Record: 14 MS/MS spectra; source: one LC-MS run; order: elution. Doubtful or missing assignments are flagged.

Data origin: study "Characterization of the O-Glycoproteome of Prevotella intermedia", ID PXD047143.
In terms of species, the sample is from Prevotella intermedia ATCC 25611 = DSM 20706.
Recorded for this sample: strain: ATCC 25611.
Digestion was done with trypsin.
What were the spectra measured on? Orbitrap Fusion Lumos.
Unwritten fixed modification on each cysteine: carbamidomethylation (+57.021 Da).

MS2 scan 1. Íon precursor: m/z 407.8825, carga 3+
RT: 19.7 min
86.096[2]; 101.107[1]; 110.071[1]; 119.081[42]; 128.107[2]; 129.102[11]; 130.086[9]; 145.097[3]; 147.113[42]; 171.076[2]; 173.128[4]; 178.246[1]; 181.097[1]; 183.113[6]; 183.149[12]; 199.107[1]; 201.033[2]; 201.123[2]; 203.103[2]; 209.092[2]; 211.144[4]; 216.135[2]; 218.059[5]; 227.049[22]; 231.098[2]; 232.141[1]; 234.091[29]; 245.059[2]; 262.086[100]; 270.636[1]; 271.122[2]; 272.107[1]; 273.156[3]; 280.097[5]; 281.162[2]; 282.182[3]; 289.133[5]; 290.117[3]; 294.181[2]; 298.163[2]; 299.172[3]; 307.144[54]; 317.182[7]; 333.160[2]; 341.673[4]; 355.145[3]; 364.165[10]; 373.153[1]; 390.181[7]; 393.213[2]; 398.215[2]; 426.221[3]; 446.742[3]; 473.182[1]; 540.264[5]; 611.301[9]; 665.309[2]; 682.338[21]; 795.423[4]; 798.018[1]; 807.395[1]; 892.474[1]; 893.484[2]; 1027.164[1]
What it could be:
1) VTEPIAANGHGR	0.99
What each peak is: y2 (232.141), y4 (426.221), y5 (540.264), y5 2+ (270.636), y6 (611.301), y7 (682.338), y7 2+ (341.673), y8 (795.423), y8 2+ (398.215), y9 (892.474), y9 2+ (446.742), y9 3+ (298.163), b2 (201.123), y7-NH3 (665.309), y7-NH3 2+ (333.160), b2-H2O (183.113), a2 (173.128), imm L/I (86.096), imm H (110.071)

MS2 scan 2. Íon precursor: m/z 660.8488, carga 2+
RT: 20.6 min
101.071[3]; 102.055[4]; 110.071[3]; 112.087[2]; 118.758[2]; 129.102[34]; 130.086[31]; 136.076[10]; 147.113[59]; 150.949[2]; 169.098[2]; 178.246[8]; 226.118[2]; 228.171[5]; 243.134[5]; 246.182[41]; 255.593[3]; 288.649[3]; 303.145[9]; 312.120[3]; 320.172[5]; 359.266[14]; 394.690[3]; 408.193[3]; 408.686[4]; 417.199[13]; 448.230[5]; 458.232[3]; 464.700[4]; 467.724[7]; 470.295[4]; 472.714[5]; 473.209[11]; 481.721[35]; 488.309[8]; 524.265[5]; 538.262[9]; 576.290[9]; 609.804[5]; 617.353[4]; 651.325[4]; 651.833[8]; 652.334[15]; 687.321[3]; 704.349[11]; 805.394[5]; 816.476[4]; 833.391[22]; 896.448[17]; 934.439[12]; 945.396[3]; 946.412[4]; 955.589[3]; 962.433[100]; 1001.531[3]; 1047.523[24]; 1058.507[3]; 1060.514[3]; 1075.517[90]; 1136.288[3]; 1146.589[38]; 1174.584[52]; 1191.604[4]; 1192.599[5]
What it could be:
1) YRQQQEELVK	0.99
What each peak is: y1 (147.113), y2 (246.182), y3 (359.266), y4 (488.309), y5 (617.353), y8 (1001.531), b2 (320.172), b3 (448.230), b4 (576.290), b5 (704.349), b6 (833.391), b6 2+ (417.199), b7 (962.433), b7 2+ (481.721), b8 (1075.517), b8 2+ (538.262), b9 (1174.584), y1-H2O (129.102), y1-NH3 (130.086), y2-H2O (228.171), y4-H2O (470.295), b2-NH3 (303.145), b5-NH3 (687.321), b6-H2O 2+ (408.193), b6-NH3 2+ (408.686), b7-H2O 2+ (472.714), b7-NH3 2+ (473.209), a6 (805.394), a7 (934.439), a8 (1047.523), a9 (1146.589), precursor-NH3 2+ (652.334), internal EL (243.134), imm Q (101.071), imm E (102.055), imm R-NH3 (112.087), imm Y (136.076)

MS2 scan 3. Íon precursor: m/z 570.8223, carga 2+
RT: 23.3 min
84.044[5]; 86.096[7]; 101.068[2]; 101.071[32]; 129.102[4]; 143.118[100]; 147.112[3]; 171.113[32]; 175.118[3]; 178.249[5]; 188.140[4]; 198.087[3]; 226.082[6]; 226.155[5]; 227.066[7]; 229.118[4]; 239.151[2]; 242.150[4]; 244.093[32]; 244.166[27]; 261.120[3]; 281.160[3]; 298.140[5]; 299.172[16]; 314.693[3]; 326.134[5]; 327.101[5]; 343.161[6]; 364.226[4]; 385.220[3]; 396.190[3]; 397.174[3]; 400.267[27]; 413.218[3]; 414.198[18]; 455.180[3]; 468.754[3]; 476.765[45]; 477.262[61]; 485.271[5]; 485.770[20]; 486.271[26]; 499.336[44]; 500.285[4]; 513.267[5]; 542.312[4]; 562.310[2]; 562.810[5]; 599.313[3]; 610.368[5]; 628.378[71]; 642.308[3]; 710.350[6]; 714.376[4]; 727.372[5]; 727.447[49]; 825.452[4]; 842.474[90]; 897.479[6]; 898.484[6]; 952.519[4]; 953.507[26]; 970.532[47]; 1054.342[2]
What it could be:
1) GIQDVEVRPK	0.99
What each peak is: y1 (147.112), y2 (244.166), y3 (400.267), y4 (499.336), y5 (628.378), y5 2+ (314.693), y6 (727.447), y6 2+ (364.226), y7 (842.474), y8 (970.532), y8 2+ (485.770), y9 2+ (542.312), b2 (171.113), b3 (299.172), b4 (414.198), b5 (513.267), b6 (642.308), b8 (897.479), y1-H2O (129.102), y2-H2O (226.155), y5-H2O (610.368), y7-NH3 (825.452), y8-H2O (952.519), y8-NH3 (953.507), y8-H2O 2+ (476.765), b3-H2O (281.160), b4-H2O (396.190), b4-NH3 (397.174), a2 (143.118), a5 (485.271), precursor-NH3 2+ (562.310), internal VE (229.118), internal IQ (242.150), internal QD (244.093), internal QDV (343.161), internal EVR (385.220), imm E-H2O (84.044), imm L/I (86.096), imm Q (101.071), b8 isotope (898.484)

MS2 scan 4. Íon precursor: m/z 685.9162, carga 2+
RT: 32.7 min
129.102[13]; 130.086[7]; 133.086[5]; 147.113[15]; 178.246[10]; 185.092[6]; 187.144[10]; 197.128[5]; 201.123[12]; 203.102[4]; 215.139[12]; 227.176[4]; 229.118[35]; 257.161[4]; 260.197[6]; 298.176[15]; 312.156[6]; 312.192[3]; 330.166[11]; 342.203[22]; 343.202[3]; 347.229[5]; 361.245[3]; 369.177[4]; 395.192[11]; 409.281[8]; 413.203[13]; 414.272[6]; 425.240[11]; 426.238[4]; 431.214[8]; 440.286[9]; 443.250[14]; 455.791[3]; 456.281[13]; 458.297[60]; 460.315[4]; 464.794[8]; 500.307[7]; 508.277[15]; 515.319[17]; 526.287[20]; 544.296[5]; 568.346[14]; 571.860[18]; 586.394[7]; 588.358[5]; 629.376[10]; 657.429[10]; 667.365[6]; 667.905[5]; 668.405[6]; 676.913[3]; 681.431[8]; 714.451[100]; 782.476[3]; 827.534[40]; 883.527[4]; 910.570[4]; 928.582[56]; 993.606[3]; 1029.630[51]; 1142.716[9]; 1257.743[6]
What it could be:
1) IDITTIGAKPTIK	0.99
What each peak is: y1 (147.113), y2 (260.197), y3 (361.245), y4 (458.297), y5 (586.394), y6 (657.429), y7 (714.451), y8 (827.534), y8 2+ (414.272), y9 (928.582), y9 2+ (464.794), y10 (1029.630), y10 2+ (515.319), y11 (1142.716), y11 2+ (571.860), y12 (1257.743), y12 2+ (629.376), b2 (229.118), b3 (342.203), b4 (443.250), b5 (544.296), y1-H2O (129.102), y1-NH3 (130.086), y4-H2O (440.286), y9-H2O (910.570), y9-H2O 2+ (455.791), y9-NH3 2+ (456.281), b4-H2O (425.240), b5-H2O (526.287), a2 (201.123), precursor-H2O 2+ (676.913), internal TT-H2O (185.092), internal IT-CO (187.144), internal IT-H2O (197.128), internal TT (203.102), internal IT (215.139), internal GAK (257.161), internal DIT-H2O (312.156), internal PTI (312.192), internal DIT (330.166), internal DITT (431.214)

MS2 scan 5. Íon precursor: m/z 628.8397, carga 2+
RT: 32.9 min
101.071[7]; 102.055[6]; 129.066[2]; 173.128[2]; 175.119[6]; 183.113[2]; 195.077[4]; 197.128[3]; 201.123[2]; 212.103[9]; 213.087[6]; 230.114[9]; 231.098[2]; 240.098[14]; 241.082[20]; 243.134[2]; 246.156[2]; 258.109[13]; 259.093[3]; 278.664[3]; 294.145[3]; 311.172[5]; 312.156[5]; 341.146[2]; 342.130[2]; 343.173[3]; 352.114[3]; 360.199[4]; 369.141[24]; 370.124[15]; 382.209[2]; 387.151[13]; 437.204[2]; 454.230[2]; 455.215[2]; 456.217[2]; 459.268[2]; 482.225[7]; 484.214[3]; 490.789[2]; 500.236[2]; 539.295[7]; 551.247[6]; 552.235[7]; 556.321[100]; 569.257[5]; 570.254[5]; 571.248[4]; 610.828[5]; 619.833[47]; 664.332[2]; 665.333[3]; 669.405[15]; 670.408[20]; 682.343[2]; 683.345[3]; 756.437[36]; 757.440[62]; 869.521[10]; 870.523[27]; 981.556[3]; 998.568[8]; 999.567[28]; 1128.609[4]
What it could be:
1) EQLQREQGLR	0.60
2) other	0.40
What each peak is: y1 (175.119), y8 (999.567), b2 (258.109), y8-H2O (981.556), b2-H2O (240.098), b2-NH3 (241.082), b4-NH3 (482.225), a1 (102.055), a2 (230.114), precursor-H2O 2+ (619.833), imm Q (101.071)
Likely co-fragmented peptide: QEQLSIPVNAR (2+, m/z 627.84): y2 (246.156), y3 (360.199), y4 (459.268), y5 (556.321), y6 (669.405), y7 (756.437), y8 (869.521)

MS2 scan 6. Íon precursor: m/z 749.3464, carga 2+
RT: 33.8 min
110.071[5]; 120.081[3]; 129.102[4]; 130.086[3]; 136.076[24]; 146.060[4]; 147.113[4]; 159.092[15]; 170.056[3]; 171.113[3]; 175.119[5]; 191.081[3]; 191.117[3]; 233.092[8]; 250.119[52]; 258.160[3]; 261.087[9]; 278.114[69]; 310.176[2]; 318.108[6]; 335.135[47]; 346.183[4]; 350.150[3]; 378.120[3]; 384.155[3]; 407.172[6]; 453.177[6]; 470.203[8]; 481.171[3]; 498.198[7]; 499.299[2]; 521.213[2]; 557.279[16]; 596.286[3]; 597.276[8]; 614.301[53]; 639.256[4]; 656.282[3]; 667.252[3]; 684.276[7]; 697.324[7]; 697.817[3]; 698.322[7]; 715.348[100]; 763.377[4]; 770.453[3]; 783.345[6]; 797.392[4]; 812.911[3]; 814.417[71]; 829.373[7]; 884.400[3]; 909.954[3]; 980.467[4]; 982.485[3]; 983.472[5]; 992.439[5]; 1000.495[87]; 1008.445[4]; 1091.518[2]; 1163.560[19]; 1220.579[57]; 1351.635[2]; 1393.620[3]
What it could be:
1) NYGYWVTGPNGNR	0.99
What each peak is: y1 (175.119), y3 (346.183), y5 (557.279), y6 (614.301), y7 (715.348), y8 (814.417), y9 (1000.495), y10 (1163.560), y11 (1220.579), b2 (278.114), b3 (335.135), b4 (498.198), b5 (684.276), b6 (783.345), b7 (884.400), y6-NH3 (597.276), y7-NH3 (698.322), y8-NH3 (797.392), y9-H2O (982.485), y9-NH3 (983.472), b2-NH3 (261.087), b3-NH3 (318.108), b4-NH3 (481.171), b5-NH3 (667.252), a2 (250.119), a4 (470.203), a5 (656.282), internal YW (350.150), internal YGY (384.155), internal GYW (407.172), imm Y (136.076), imm W (159.092)

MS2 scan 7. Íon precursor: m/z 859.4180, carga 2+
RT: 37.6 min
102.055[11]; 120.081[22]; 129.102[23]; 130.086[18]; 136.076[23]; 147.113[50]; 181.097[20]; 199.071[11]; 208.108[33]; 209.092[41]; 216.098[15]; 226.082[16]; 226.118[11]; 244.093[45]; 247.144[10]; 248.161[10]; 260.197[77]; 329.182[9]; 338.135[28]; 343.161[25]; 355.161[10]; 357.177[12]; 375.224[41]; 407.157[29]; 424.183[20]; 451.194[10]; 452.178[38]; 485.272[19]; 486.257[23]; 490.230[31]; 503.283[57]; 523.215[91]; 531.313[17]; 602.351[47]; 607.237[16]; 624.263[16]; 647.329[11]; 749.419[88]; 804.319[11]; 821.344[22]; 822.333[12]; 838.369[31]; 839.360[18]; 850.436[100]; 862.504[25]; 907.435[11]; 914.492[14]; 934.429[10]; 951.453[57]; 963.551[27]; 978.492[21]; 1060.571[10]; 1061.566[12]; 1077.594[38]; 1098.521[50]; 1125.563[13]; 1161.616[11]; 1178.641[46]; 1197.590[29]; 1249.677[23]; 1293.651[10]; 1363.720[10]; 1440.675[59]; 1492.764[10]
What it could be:
1) GFYGPAFAQM(+15.99)TPSVTK	0.90
What each peak is: y1 (147.113), y2 (248.161), y5 (531.313), y9 (978.492), y10 (1125.563), y12 (1293.651), y12 2+ (647.329), y1-H2O (129.102), y1-NH3 (130.086), y9-CH4SO (914.492), y10-CH4SO (1061.566), imm F (120.081), imm Y (136.076)

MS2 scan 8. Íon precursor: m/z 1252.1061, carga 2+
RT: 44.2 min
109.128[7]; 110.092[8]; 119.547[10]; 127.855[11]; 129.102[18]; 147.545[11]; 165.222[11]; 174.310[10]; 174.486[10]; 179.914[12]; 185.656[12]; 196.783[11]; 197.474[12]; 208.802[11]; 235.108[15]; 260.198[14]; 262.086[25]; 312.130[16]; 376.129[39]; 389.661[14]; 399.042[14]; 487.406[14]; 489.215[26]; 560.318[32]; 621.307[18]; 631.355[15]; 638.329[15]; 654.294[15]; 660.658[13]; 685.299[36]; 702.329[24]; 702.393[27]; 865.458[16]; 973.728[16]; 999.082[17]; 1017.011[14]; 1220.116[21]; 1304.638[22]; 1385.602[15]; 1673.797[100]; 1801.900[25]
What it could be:
1) NM(+15.99)NLNVKPGTDFYQYAAGGWLK	0.90
What each peak is: y2 (260.198), y5 (560.318), y6 (631.355), y7 (702.393), y8 (865.458), y15 (1673.797), y16 (1801.900), b2 (262.086), b3 (376.129), b4 (489.215), b6 (702.329), y1-H2O (129.102), b3-CH4SO (312.130), b6-CH4SO (638.329), b6-NH3 (685.299), precursor-CH4SO 2+ (1220.116), internal YA (235.108)

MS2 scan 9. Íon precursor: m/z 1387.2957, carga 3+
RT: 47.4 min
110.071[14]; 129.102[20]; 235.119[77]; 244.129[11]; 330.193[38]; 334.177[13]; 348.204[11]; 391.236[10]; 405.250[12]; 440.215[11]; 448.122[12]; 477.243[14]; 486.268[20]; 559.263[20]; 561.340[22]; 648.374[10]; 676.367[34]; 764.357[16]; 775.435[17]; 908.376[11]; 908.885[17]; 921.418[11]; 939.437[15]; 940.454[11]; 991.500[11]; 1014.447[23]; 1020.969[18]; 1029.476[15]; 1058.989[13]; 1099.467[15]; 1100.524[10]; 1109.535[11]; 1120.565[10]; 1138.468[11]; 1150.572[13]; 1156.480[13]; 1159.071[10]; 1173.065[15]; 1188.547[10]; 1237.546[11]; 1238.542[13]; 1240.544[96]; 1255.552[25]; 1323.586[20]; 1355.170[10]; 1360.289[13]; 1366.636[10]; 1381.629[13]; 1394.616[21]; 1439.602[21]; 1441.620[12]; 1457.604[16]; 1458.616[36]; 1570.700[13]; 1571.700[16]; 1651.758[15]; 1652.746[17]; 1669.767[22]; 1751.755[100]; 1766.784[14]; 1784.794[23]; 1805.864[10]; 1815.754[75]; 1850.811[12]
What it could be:
1) HPINDGGTFCGVSDLVDKYGLVPMEAM(+15.99)PESYSAENTSR	0.90
What each peak is: y4 (477.243), y7 (764.357), y9 (1014.447), y11 (1240.544), y13 (1458.616), y16 (1815.754), y16 2+ (908.376), y21 2+ (1188.547), b2 (235.119), b3 (348.204), b9 (939.437), b10 (1099.467), b11 (1156.480), b12 (1255.552), b14 (1457.604), b15 (1570.700), b16 (1669.767), b17 (1784.794), b22 2+ (1173.065), y12-CH4SO (1323.586), y13-CH4SO (1394.616), y16-CH4SO (1751.755), b3-H2O (330.193), b5-H2O (559.263), b9-H2O (921.418), b11-H2O (1138.468), b12-H2O (1237.546), b12-NH3 (1238.542), b14-H2O (1439.602), b16-H2O (1651.758), b16-NH3 (1652.746), b17-H2O (1766.784), b19-H2O 2+ (1029.476), precursor-NH3 3+ (1381.629), internal DK (244.129), internal YGL (334.177), internal PIND (440.215), imm H (110.071), y16 2+ isotope (908.885), b15 isotope (1571.700)

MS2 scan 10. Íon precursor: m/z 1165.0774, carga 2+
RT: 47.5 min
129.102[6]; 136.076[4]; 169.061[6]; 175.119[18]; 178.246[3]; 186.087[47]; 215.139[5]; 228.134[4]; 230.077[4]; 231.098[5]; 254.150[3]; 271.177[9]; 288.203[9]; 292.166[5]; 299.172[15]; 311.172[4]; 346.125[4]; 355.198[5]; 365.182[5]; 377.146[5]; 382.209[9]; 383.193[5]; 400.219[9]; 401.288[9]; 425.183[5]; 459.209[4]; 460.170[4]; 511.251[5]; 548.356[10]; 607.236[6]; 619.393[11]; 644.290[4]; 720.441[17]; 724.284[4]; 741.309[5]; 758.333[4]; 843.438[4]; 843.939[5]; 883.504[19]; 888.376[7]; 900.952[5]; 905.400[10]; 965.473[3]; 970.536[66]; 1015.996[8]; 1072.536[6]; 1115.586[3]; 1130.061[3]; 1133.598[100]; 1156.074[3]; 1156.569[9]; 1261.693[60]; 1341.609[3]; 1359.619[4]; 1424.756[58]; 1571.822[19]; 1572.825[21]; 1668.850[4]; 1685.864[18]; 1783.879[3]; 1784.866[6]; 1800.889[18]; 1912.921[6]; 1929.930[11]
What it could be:
1) ANLTEDNFYKYSYTAFILR	0.99
What each peak is: y1 (175.119), y2 (288.203), y3 (401.288), y4 (548.356), y5 (619.393), y6 (720.441), y7 (883.504), y8 (970.536), y9 (1133.598), y10 (1261.693), y11 (1424.756), y12 (1571.822), y13 (1685.864), y13 2+ (843.438), y14 (1800.889), y14 2+ (900.952), y15 (1929.930), y15 2+ (965.473), y16 2+ (1015.996), y17 2+ (1072.536), b2 (186.087), b3 (299.172), b4 (400.219), b6 (644.290), b7 (758.333), b8 (905.400), b11 (1359.619), y9-H2O (1115.586), y13-NH3 (1668.850), y14-NH3 (1783.879), y15-NH3 (1912.921), b2-NH3 (169.061), b4-H2O (382.209), b4-NH3 (383.193), b5-H2O (511.251), b7-NH3 (741.309), b8-NH3 (888.376), b11-H2O (1341.609), a3 (271.177), precursor-H2O 2+ (1156.074), precursor-NH3 2+ (1156.569), internal LT (215.139), internal NL (228.134), internal DN (230.077), internal TE (231.098), internal YK (292.166), internal TED (346.125), internal DNF (377.146), internal NFY (425.183), internal LTED (459.209), internal TEDN (460.170), imm Y (136.076), y13 2+ isotope (843.939), y12 isotope (1572.825)

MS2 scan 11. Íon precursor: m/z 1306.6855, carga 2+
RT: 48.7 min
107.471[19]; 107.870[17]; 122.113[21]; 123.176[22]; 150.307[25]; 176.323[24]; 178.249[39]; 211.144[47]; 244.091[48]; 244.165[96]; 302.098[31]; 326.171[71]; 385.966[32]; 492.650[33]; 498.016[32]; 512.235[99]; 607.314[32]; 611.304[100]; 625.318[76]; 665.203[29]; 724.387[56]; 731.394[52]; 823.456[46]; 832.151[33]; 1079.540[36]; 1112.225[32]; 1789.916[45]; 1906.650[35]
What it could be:
1) IPLDGEVVEGSSSLNTVALTGESIPK	0.60
2) other	0.40
What each peak is: y2 (244.165), y7 (731.394), y18 (1789.916), b2 (211.144), b6 (625.318), b7 (724.387), b8 (823.456), b6-H2O (607.314), internal DGE (302.098), internal PLD (326.171), internal PLDGE (512.235), internal PLDGEV (611.304)

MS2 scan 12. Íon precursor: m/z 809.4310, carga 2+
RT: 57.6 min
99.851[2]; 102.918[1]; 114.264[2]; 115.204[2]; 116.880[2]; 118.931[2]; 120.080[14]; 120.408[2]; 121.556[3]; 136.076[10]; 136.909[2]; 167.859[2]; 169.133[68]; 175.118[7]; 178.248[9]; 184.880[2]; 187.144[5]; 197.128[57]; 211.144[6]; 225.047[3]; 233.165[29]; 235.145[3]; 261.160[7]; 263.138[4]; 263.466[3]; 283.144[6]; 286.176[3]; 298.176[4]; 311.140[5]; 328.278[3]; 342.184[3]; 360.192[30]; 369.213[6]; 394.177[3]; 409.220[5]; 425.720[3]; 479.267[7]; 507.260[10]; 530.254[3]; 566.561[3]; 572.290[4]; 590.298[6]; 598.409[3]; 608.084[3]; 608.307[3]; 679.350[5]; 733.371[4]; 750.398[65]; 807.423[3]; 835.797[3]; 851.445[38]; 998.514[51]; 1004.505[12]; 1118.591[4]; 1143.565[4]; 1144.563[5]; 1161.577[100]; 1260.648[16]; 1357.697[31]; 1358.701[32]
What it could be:
1) FIPVYFTPLMFSR	0.99
Protein's organism: Prevotella intermedia
What each peak is: y1 (175.118), y3 (409.220), y6 (750.398), y7 (851.445), y8 (998.514), y9 (1161.577), y10 (1260.648), y11 (1357.697), y11 2+ (679.350), b2 (261.160), y6-NH3 (733.371), y9-H2O (1143.565), y9-H2O 2+ (572.290), a2 (233.165), internal PV-CO (169.133), internal PV (197.128), internal IP (211.144), internal VY-CO (235.145), internal VY (263.138), internal YF-CO (283.144), internal YF (311.140), internal PLM (342.184), internal PVY (360.192), internal PVYF (507.260), internal PVYFT (608.307), imm F (120.080), imm Y (136.076), y9-H2O isotope (1144.563), y11 isotope (1358.701)

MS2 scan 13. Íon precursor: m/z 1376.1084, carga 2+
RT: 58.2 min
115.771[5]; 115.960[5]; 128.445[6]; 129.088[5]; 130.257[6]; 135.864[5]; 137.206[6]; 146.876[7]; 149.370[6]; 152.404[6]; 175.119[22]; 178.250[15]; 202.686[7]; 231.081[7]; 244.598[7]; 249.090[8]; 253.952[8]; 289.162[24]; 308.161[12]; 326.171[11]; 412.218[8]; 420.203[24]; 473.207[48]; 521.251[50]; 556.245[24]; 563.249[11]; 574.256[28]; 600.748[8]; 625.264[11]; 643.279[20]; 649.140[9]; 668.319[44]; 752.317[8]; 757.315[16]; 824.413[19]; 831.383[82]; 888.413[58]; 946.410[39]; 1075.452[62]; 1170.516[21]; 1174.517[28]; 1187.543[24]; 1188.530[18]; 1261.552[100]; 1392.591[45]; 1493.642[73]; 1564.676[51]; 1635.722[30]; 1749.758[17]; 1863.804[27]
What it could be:
1) (-17.03)-QTIM(+15.99)TSNLNNAATMSVEDYFTMNR	0.99
What each peak is: y1 (175.119), y2 (289.162), y3 (420.203), y4 (521.251), y5 (668.319), y6 (831.383), y7 (946.410), y8 (1075.452), y9 (1174.517), y10 (1261.552), y11 (1392.591), y12 (1493.642), y13 (1564.676), y14 (1635.722), y15 (1749.758), y16 (1863.804), b3 (326.171), b4 (473.207), b5 (574.256), b8 (888.413), b11 (1187.543), b3-H2O (308.161), b5-H2O (556.245), b6-H2O (643.279), b7-H2O (757.315), b8-CH4SO (824.413), b11-NH3 (1170.516), internal M(+15.99)T-H2O (231.081), internal M(+15.99)T (249.090)

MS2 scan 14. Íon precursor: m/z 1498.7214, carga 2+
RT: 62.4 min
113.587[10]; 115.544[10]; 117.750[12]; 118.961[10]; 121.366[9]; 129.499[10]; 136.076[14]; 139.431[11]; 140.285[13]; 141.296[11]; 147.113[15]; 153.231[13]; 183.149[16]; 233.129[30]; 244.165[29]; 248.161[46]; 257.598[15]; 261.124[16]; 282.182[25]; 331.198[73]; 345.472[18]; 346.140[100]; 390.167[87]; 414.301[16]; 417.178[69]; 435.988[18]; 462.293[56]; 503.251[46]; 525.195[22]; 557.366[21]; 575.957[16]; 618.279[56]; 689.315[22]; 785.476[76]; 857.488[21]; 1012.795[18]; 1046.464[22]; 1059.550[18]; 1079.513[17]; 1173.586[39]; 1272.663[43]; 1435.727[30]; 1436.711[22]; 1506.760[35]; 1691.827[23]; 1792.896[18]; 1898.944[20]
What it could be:
1) (-17.03)-QYAAVPYELDATGQAYVNSDNWIISPK	0.99
What each peak is: y1 (147.113), y2 (244.165), y3 (331.198), y5 (557.366), y7 (857.488), y9 (1059.550), y10 (1173.586), y11 (1272.663), y12 (1435.727), y13 (1506.760), y15 (1691.827), y16 (1792.896), b3 (346.140), b4 (417.178), internal PY-CO (233.129), internal PY (261.124), internal PYE (390.167), internal PYEL (503.251), internal PYELD (618.279), internal PYELDA (689.315), imm Y (136.076)